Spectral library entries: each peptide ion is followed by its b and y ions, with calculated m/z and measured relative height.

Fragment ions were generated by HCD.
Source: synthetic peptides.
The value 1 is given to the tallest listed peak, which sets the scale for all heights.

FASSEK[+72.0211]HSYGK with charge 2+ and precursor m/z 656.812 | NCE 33
147.113 = 0.19 y1
204.134 = 0.31 y2
219.113 = 0.56 b2
306.145 = 0.13 b3
367.198 = 0.13 y3
454.230 = 0.23 y4
504.243 = 0.12 y8²⁺
547.759 = 0.54 y9²⁺
583.278 = 0.32 y10²⁺
591.289 = 0.40 y5
791.405 = 0.29 y6
920.447 = 0.17 y7
1007.479 = 0.38 y8
1094.511 = 1.00 y9
1165.548 = 0.26 y10

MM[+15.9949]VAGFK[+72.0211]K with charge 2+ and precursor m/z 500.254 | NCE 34
147.113 = 0.21 y1
279.083 = 0.82 b2
347.229 = 0.58 y2
378.152 = 0.18 b3
434.733 = 0.04 y7²⁺
449.189 = 0.02 b4
494.297 = 0.12 y3
551.319 = 0.53 y4
622.356 = 0.95 y5
653.279 = 0.02 b6
721.424 = 1.00 y6
868.460 = 0.20 y7

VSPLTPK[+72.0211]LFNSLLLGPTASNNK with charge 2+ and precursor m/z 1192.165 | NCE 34
147.113 = 0.14 y1
284.160 = 0.16 b3
375.199 = 0.13 y3
462.231 = 0.31 y4
731.368 = 0.40 y7
788.390 = 1.00 y8
901.474 = 0.62 y9
943.523 = 0.17 y17²⁺
1014.558 = 0.33 y10
1214.674 = 0.23 y12
1328.717 = 0.19 y13
1475.785 = 0.19 y14
1886.038 = 0.23 y17

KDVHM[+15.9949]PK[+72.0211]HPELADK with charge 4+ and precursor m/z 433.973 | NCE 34
147.113 = 0.47 y1
240.632 = 0.16 b4²⁺
244.129 = 0.15 b2
262.140 = 0.47 y2
314.150 = 0.08 b5²⁺
333.177 = 0.43 y3
336.682 = 1.00 y6²⁺
337.182 = 0.25 y8³⁺
343.198 = 0.07 b3
405.211 = 0.05 y7²⁺
429.877 = 0.04 b10³⁺
446.261 = 0.52 y4
464.231 = 0.14 y11³⁺
480.257 = 0.32 b4
491.250 = 0.10 b12³⁺
531.263 = 0.08 b8²⁺
535.596 = 0.03 y13³⁺
553.796 = 0.27 y9²⁺
575.304 = 0.46 y5
627.292 = 0.05 b5
644.311 = 0.04 b10²⁺
672.356 = 0.69 y6
724.345 = 0.05 b6
809.415 = 0.16 y7
924.461 = 0.11 b7
1009.531 = 0.05 y8
1061.520 = 0.03 b8
1106.584 = 0.06 y9

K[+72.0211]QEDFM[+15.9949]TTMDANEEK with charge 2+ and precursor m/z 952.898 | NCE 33
147.113 = 0.20 y1
276.155 = 0.27 y2
329.182 = 1.00 b2
405.198 = 0.14 y3
458.225 = 0.22 b3
519.241 = 0.25 y4
573.251 = 0.30 b4
590.278 = 0.51 y5
705.305 = 0.28 y6
836.345 = 0.48 y7
937.393 = 0.22 y8
1038.441 = 0.47 y9
1185.476 = 0.27 y10
1576.614 = 0.27 y13

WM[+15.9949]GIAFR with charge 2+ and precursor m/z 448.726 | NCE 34
175.119 = 0.29 y1
322.187 = 0.07 y2
334.122 = 0.02 b2
391.143 = 0.02 b3
393.224 = 0.31 y3
506.309 = 0.15 y4
563.330 = 1.00 y5
710.365 = 0.32 y6

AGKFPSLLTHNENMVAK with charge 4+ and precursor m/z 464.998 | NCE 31
129.066 = 0.10 b2
147.113 = 0.66 y1
218.150 = 0.36 y2
251.145 = 0.01 b5²⁺
257.161 = 0.19 b3
294.661 = 0.20 b6²⁺
317.218 = 0.03 y3
404.229 = 1.00 b4
407.745 = 0.05 b8²⁺
423.892 = 0.04 y11³⁺
448.259 = 0.13 y4
471.727 = 0.31 y8²⁺
485.254 = 0.06 y13³⁺
501.282 = 0.04 b5
514.257 = 0.09 b14³⁺
522.251 = 0.13 y9²⁺
562.302 = 0.11 y5
578.793 = 0.13 y10²⁺
588.314 = 0.37 b6
678.851 = 0.14 y12²⁺
691.344 = 0.02 y6
701.398 = 0.08 b7
705.362 = 0.08 b13²⁺
727.377 = 0.29 y13²⁺
800.911 = 0.25 y14²⁺
805.387 = 0.12 y7
915.530 = 0.01 b9
942.446 = 0.01 y8
1043.494 = 0.04 y9
1156.578 = 0.03 y10

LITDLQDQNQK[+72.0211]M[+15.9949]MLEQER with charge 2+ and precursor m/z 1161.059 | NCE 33
175.119 = 0.62 y1
227.175 = 0.81 b2
304.162 = 0.33 y2
328.223 = 0.14 b3
432.220 = 0.84 y3
443.250 = 0.68 b4
556.334 = 0.13 b5
561.263 = 1.00 y4
674.347 = 0.50 y5
799.420 = 0.09 b7
805.387 = 0.57 y6
952.423 = 0.37 y7
1152.539 = 0.22 y8
1280.597 = 0.09 y9
1394.640 = 0.21 y10
1522.699 = 0.12 y11
1637.726 = 0.15 y12
1765.784 = 0.08 y13

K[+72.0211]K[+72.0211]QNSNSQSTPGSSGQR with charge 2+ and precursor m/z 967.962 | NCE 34
401.239 = 0.38 b2
529.298 = 0.20 b3
688.337 = 1.00 y7
876.417 = 0.25 y9
1004.476 = 0.13 y10
1091.508 = 0.17 y11
1205.551 = 0.24 y12
1406.625 = 0.23 y14

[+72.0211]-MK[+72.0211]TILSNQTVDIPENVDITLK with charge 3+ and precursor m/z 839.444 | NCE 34
147.113 = 0.05 y1
204.069 = 0.05 b1
260.197 = 0.04 y2
361.245 = 0.10 y3
404.185 = 0.36 b2
466.258 = 0.01 y8²⁺
466.742 = 0.01 b7²⁺
474.329 = 0.10 y4
505.233 = 0.20 b3
514.785 = 0.20 y9²⁺
571.327 = 0.01 y10²⁺
589.356 = 0.11 y5
618.317 = 0.08 b4
688.424 = 0.05 y6
731.401 = 0.06 b5
802.467 = 0.11 y7
818.433 = 0.02 b6
931.509 = 0.08 y8
1028.562 = 1.00 y9
1060.534 = 0.03 b8
1078.543 = 0.01 b18²⁺
1141.646 = 0.10 y10
1161.582 = 0.01 b9
1256.673 = 0.24 y11
1355.742 = 0.09 y12
1456.789 = 0.06 y13
1584.848 = 0.01 y14
1785.923 = 0.01 y16

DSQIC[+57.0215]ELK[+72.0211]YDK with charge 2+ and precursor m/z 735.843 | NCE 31
147.113 = 0.46 y1
203.066 = 0.37 b2
262.140 = 0.58 y2
331.125 = 1.00 b3
369.705 = 0.02 y5²⁺
425.203 = 0.91 y3
444.209 = 0.22 b4
523.745 = 0.03 b8²⁺
625.319 = 0.82 y4
634.813 = 0.02 y9²⁺
738.403 = 0.55 y5
867.446 = 0.64 y6
1027.476 = 0.01 y7
1268.619 = 0.01 y9
1355.651 = 0.01 y10